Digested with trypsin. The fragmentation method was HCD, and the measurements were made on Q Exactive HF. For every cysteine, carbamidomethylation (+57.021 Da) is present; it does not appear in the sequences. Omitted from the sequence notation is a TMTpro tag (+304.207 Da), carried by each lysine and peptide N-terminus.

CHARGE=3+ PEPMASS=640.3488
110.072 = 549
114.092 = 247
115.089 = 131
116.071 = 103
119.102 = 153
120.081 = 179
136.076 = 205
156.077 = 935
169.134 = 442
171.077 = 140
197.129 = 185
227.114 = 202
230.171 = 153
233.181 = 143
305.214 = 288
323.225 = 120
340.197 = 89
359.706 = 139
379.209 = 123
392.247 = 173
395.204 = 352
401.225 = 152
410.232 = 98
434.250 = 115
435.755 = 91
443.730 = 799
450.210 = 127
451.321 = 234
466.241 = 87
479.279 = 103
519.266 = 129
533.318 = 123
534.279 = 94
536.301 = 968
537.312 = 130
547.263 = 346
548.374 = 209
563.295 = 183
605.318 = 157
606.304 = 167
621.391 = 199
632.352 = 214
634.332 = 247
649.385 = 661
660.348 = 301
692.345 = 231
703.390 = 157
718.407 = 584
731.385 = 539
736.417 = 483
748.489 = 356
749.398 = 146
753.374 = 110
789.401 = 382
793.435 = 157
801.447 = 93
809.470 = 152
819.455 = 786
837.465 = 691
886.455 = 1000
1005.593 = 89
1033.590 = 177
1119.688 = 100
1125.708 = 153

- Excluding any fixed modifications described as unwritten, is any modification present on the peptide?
  No, none to report.

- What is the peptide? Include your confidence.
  {"SSGLSTPVPPSAGHLAH": 0.99}

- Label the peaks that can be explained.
    886.455 y9
  536.301 b3
  156.077 y1
  443.730 y9 2+
  819.455 b6-H2O
  837.465 b6
  649.385 b4
  718.407 b5-H2O
  110.072 imm. H
  736.417 b5
  169.134 int(PV-CO)
  789.401 y8
  395.204 y8 2+
  547.263 int(PPSAGH)
  305.214 intact tag
  692.345 y7
  227.114 y2
  621.391 a4
  197.129 int(PV)
  563.295 int(PSAGHL)
  1033.590 b8
  392.247 b1
  605.318 y6
  809.470 a6
  450.210 int(PSAGH)
  379.209 int(AGHL)
  479.279 b2
  534.279 y5
  1005.593 a8
  340.197 y3

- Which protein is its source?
  KN motif and ankyrin repeat domain-containing protein 2 (KANK2, Q63ZY3), residues 171 to 187.

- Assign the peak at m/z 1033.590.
  m/z 1033.590 is assigned as b8, that is, the first 8 residues (SSGLSTPV), charge 1+.

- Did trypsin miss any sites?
  No missed sites.